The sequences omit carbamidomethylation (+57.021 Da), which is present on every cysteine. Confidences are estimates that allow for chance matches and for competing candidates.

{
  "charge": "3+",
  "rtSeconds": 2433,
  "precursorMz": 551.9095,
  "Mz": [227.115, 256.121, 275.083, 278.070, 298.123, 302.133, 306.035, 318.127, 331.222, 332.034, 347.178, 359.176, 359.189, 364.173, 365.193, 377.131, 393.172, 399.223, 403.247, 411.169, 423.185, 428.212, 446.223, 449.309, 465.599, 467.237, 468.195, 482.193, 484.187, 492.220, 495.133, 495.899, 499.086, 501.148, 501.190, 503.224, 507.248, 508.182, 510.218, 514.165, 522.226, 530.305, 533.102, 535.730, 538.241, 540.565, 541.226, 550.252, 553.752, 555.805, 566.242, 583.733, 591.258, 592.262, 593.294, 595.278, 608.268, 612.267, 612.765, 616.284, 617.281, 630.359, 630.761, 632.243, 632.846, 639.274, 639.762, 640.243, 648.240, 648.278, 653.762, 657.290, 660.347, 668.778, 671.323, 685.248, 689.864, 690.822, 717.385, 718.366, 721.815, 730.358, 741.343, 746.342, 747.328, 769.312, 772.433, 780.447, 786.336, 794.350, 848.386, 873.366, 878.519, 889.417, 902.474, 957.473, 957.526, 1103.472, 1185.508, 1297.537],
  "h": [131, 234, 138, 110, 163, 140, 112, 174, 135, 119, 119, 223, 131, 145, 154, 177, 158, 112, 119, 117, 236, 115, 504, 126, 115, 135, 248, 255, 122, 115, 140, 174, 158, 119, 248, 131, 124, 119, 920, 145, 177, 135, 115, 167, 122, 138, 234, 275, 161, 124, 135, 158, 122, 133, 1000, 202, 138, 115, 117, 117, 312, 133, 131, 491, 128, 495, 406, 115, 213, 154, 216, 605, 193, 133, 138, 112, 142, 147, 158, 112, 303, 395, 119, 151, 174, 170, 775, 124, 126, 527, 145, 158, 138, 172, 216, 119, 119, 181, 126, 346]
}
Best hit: NPFNCNLHFSM[Oxidation]EK
Posterior probability: 0.99
Formula: C71H104N20O22S2
Calculated mass: 1652.7075 Da
Share of listed intensity explained: 30%
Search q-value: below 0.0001
Protein: Alpha-2-macroglobulin (LOC106580937, A0ABM3DLD8)
Observed mass: 1652.707 Da
Order taken from the database: N1-P2, C5-L7, M11-K13
Assignments: 593.294 is y5-CH4SO; 510.218 is y4; 657.290 is y5; 794.350 is y6; 446.223 is y4-CH4SO; 639.274 is y5-H2O; 639.762 is y10-NH3++; 721.815 is y11++; 423.185 is y3; 359.176 is b3; 889.417 is y7-H2O; 365.193 is int(NLH); 648.278 is y10++; 591.258 is y9++; 957.473 is y8-CH4SO; 616.284 is y10-CH4SO++

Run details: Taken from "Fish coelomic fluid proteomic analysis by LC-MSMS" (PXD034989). Digest: trypsin. Source instrument: timsTOF Pro.